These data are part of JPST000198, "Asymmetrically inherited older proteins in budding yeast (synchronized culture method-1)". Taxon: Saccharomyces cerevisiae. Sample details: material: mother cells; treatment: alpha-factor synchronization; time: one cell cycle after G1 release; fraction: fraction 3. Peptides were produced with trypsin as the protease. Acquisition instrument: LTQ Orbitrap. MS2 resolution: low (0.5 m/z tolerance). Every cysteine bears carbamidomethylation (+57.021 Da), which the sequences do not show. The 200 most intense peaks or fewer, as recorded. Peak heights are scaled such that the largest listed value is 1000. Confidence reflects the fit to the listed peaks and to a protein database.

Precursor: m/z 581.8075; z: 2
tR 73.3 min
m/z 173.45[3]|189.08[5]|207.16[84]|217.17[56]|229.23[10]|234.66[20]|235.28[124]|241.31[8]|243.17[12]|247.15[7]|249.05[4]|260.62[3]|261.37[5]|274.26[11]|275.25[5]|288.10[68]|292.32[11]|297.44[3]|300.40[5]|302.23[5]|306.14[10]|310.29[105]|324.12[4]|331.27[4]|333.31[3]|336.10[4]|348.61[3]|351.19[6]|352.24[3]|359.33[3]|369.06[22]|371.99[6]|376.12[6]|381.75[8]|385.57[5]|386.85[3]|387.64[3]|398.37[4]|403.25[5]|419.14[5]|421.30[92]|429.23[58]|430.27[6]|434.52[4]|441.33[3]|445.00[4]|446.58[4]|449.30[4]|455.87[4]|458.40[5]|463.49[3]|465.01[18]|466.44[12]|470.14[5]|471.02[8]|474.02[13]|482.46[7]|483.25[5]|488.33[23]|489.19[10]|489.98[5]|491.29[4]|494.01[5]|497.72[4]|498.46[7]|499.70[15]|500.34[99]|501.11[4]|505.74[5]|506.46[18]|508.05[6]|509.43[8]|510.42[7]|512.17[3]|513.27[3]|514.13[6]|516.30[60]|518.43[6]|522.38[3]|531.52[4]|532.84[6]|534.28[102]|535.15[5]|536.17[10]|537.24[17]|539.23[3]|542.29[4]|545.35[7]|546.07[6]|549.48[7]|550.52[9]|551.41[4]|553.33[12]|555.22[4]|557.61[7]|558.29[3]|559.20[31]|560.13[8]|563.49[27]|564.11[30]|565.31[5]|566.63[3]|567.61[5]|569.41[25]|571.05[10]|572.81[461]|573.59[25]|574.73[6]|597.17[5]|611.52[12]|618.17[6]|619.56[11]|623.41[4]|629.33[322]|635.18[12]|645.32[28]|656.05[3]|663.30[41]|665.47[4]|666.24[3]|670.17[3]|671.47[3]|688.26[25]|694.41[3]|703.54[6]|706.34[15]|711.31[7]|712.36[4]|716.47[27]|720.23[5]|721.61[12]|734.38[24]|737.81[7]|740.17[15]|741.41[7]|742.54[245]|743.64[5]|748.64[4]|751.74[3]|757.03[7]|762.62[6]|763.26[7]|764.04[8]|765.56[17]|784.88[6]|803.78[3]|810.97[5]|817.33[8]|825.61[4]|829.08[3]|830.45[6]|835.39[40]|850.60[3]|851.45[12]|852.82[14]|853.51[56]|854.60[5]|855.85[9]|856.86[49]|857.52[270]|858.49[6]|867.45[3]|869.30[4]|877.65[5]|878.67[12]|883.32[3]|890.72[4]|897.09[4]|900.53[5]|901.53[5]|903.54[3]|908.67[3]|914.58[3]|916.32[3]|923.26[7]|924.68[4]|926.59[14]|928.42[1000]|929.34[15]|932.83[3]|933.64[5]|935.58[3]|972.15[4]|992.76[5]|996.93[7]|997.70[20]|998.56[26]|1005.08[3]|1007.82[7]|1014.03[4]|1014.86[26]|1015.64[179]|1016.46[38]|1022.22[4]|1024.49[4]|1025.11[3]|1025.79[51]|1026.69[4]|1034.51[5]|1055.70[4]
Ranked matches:
1. FSADIEALYK[Label:13C(6)]: very strong
Molecular formula: C48[13C]6H81N11O17 | Calculated monoisotopic mass: 1161.6013 Da | Precursor mass error: -0.7 ppm | Cleavages seen: 7 of 9 | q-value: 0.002 | Stretches of unproven order: L8-K10
Ion assignments: 207.16 is a2; 217.17 is b2-18; 235.28 is b2; 288.10 is b3-18; 421.30 is b4; 500.34 is y4; 516.30 is b5-18; 534.28 is b5; 535.15 is b5 M+1; 572.81 is precursor-18(2+); 629.33 is y5; 645.32 is b6-18; 663.30 is b6; 716.47 is b7-18; 734.38 is b7; 742.54 is y6; 743.64 is y6 M+1; 857.52 is y7; 858.49 is y7 M+1; 928.42 is y8; 929.34 is y8 M+1; 997.70 is y9-18; 998.56 is y9-17; 1015.64 is y9; 1016.46 is y9 M+1